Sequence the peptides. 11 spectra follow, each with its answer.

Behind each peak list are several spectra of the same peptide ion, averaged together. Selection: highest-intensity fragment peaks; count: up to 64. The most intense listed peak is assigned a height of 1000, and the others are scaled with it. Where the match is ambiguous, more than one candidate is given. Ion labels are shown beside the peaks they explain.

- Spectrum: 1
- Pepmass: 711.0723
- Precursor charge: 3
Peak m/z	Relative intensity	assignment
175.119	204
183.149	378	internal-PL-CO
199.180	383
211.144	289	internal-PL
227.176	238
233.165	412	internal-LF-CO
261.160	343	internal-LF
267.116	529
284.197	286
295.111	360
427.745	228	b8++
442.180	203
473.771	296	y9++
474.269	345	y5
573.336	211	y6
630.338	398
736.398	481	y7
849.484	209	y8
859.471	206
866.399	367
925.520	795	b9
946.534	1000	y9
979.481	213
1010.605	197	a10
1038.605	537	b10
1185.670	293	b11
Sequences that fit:
1. VRNQLTAAALFPLYVNAAAK	90%
PTMs: none
Explained intensity: 64%
Residues the ladder does not order: V1-A8, N16-K20

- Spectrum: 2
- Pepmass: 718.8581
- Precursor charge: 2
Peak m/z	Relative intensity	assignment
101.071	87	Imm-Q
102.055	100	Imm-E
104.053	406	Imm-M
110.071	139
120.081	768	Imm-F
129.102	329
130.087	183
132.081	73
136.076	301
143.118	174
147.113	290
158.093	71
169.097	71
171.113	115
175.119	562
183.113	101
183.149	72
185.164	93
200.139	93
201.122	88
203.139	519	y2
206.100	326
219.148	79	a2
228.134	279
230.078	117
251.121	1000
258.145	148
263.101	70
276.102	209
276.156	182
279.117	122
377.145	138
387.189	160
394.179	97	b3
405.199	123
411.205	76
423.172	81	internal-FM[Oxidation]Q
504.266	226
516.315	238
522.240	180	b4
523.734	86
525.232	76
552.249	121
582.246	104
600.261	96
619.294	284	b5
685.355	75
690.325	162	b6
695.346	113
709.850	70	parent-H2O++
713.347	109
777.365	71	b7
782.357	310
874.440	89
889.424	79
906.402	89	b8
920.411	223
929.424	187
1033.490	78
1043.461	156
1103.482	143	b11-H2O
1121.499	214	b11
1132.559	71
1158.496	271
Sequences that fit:
1. VFM[Oxidation]QPASEGTGIIA	99%
PTMs: oxidation on M3
Explained intensity: 28%
Residues the ladder does not order: V1-M3, G9-G11, I13-A14

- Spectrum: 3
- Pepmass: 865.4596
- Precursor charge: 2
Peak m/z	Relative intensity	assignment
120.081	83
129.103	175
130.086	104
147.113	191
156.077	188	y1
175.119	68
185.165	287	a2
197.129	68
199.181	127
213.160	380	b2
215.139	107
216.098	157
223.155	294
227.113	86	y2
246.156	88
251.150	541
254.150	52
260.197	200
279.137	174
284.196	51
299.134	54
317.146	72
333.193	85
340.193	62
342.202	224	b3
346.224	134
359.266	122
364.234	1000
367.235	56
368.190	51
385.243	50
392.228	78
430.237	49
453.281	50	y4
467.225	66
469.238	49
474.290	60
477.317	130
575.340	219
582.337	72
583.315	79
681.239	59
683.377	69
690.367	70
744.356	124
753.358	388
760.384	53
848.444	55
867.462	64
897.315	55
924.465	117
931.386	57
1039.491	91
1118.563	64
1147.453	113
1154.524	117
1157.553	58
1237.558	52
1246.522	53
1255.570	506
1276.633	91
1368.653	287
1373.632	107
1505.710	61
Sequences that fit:
1. VLEIGTGSGYQTAILAH	90%
PTMs: none
Explained intensity: 14%
Residues the ladder does not order: V1-L2, I4-A13

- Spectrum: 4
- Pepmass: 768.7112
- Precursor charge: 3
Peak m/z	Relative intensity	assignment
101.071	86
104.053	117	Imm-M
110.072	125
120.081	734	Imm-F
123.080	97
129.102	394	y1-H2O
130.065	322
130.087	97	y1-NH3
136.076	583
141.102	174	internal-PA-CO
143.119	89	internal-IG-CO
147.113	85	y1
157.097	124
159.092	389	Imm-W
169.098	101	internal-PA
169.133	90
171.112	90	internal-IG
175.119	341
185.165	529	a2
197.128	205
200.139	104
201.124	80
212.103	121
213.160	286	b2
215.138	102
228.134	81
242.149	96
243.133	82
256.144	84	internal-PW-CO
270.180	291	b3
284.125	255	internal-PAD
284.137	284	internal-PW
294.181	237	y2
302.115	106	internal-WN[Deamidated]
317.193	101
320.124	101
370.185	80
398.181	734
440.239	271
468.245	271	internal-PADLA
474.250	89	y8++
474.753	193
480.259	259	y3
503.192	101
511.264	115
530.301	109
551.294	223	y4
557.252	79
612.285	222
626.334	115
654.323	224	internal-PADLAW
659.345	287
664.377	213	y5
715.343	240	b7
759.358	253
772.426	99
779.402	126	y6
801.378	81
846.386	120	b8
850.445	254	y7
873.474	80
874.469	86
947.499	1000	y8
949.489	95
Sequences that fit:
1. VIGMENAMPWN[Deamidated]LPADLAWFK	98%
PTMs: deamidation on N11
Explained intensity: 56%
Residues the ladder does not order: V1-I2, M4-A7, P9-L12

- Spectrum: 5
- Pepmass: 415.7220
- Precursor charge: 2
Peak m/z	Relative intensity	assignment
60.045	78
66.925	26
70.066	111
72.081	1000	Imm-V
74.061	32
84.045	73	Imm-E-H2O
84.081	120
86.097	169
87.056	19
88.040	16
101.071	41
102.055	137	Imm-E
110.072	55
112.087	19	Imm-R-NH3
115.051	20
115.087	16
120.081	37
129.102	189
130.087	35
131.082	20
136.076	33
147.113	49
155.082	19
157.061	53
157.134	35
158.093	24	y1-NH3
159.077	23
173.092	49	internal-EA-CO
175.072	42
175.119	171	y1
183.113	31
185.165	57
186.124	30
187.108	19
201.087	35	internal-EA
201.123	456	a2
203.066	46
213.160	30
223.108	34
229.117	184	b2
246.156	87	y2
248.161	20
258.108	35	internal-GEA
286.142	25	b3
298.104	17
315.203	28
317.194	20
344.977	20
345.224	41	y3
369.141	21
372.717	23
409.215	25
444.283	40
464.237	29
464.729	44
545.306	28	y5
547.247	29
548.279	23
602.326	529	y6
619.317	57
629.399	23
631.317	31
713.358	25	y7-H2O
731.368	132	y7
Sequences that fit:
1. VEGEAVAR	99%
PTMs: none
Explained intensity: 61%
Residues the ladder does not order: E4-A5

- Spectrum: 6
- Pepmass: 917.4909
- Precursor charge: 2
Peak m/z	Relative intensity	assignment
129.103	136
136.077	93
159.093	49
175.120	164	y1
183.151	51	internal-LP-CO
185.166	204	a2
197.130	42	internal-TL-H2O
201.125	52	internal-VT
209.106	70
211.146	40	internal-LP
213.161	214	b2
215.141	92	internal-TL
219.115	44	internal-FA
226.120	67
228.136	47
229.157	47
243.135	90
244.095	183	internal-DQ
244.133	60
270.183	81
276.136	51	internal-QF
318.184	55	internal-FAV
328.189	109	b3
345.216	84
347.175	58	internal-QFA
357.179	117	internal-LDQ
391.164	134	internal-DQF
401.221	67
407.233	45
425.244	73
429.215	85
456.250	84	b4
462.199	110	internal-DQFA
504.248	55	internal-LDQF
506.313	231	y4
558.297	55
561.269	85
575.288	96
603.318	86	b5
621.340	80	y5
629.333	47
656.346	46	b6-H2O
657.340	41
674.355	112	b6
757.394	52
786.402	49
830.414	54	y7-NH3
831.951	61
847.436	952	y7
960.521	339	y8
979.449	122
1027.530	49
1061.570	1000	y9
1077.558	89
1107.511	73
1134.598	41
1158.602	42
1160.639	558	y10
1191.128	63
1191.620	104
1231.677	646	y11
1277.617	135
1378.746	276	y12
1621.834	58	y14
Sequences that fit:
1. VLDQFAVTLPEDLFAR	99%
PTMs: none
Explained intensity: 73%
Residues the ladder does not order: V1-L2, P10-E11, L13-A15

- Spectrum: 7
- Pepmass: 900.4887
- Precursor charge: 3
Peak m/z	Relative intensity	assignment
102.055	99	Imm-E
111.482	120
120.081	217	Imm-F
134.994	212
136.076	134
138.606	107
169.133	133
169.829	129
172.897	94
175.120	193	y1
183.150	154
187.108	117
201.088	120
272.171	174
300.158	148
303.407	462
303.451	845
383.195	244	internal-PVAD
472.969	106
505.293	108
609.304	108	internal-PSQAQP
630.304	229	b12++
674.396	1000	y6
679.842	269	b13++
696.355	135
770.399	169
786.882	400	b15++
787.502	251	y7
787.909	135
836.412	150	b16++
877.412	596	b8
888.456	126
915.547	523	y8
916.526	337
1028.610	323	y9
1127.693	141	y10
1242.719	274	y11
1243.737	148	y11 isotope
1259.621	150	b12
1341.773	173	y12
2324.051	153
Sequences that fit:
1. VHEPSQAQPVADVVDVIQLPAFLAR	90%
PTMs: none
Explained intensity: 57%
Residues the ladder does not order: V1-Q8, P9-D12, P20-A24

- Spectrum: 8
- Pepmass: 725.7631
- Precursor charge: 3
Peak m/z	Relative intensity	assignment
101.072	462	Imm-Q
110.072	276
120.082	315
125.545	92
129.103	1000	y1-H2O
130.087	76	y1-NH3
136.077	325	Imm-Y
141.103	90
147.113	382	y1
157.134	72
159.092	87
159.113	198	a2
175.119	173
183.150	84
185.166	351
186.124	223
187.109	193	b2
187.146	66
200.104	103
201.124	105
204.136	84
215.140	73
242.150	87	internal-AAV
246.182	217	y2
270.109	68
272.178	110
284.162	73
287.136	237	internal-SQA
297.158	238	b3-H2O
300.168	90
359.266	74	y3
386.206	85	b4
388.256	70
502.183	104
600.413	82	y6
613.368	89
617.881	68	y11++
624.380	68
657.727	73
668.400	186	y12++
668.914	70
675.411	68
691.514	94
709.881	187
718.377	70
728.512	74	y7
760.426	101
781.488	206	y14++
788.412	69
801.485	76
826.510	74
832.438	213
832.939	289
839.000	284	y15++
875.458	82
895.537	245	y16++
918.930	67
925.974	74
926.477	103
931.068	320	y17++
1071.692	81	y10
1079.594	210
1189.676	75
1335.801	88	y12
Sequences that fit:
1. VSQALDILTYTNKKAAVLVK	99%
PTMs: none
Explained intensity: 52%
Residues the ladder does not order: V1-S2, T11-K13, A15-V17

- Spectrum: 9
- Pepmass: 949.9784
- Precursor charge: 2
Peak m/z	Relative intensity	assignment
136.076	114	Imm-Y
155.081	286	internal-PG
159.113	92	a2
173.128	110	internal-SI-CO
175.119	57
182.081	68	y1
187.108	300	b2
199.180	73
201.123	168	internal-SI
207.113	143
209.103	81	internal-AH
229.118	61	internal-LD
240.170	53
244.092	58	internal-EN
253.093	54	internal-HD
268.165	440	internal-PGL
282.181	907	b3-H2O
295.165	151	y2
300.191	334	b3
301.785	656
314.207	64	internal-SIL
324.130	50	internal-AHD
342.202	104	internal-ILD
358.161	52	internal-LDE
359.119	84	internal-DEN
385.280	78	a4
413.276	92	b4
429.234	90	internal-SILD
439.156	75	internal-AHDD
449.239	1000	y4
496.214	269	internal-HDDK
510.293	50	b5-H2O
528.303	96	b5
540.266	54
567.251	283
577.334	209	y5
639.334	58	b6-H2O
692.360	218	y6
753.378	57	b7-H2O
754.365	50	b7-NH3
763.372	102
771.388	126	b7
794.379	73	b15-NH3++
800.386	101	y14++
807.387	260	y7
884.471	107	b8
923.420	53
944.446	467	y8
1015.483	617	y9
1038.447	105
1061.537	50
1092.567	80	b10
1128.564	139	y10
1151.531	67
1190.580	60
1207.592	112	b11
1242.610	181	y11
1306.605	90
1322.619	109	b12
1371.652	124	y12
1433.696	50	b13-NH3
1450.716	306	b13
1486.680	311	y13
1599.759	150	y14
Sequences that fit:
1. VSILDENIAHDDKPGLY	99%
PTMs: none
Explained intensity: 83%
Residues the ladder does not order: V1-S2, P14-G15

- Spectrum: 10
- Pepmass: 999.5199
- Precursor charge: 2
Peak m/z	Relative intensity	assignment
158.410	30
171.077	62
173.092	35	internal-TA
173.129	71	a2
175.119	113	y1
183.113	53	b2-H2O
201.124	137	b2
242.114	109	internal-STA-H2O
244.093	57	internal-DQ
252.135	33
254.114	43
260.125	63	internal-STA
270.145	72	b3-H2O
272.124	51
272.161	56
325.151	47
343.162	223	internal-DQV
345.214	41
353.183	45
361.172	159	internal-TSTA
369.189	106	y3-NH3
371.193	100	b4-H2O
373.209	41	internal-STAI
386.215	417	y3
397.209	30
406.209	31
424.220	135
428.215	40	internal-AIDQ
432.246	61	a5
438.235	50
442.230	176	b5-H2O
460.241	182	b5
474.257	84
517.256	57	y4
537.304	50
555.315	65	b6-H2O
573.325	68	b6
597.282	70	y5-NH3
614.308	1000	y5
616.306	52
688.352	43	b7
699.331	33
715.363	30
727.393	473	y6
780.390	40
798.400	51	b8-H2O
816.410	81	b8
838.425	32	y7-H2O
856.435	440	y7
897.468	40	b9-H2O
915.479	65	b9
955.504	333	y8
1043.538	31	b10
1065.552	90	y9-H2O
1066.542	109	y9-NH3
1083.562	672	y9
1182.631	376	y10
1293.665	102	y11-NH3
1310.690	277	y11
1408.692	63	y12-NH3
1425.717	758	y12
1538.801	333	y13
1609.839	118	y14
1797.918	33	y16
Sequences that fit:
1. VTSTAIDQVQVELPMPNR	99%
PTMs: none
Explained intensity: 89%
Residues the ladder does not order: V1-T2, S3-T4, P16-N17

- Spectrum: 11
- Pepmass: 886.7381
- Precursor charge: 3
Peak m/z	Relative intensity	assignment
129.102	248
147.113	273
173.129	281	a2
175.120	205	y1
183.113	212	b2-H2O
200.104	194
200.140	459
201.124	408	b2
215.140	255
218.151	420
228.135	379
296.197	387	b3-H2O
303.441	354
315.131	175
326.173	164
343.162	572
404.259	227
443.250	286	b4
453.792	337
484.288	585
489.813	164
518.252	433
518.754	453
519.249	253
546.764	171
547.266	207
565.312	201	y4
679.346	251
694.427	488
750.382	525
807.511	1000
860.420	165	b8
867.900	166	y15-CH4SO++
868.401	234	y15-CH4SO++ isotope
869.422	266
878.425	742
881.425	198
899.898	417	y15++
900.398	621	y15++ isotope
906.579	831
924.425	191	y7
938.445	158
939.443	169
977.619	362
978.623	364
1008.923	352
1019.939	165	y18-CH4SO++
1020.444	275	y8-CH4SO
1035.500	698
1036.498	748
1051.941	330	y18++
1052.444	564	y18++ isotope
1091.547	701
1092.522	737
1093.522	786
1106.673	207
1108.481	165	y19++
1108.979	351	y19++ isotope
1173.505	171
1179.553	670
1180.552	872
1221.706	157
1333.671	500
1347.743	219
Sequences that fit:
1. VTLELSGC[Carbamidomethyl]PIDANGFC[Carbamidomethyl]PM[Oxidation]DKFDR	90%
PTMs: carbamidomethylation on C8, carbamidomethylation on C16 and oxidation on M18
Explained intensity: 23%
Residues the ladder does not order: V1-T2, L3-E4, S6-C8, P9-C16, P17-D19, K20-D22

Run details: Sample source (organism): Escherichia coli. These are HCD spectra.